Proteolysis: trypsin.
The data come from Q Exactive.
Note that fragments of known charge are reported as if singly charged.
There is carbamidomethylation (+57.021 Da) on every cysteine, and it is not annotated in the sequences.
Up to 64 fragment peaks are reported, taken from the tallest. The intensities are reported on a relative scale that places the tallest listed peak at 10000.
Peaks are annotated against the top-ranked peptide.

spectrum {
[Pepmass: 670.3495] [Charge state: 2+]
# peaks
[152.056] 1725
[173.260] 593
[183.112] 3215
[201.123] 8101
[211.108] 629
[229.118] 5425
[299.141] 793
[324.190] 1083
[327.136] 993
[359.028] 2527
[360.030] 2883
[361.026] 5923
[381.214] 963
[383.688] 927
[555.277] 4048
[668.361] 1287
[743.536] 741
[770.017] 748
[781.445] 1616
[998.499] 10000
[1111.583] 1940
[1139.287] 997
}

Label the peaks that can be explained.
a2+ (201.123); b2-H2O+ (211.108); b2+ (229.118); b3-H2O+ (324.190); y3+ (381.214); y5+ (555.277); y6+ (668.361); y7+ (781.445); y9+ (998.499); y10+ (1111.583)

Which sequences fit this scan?
EVIGCLISSFSK (99%)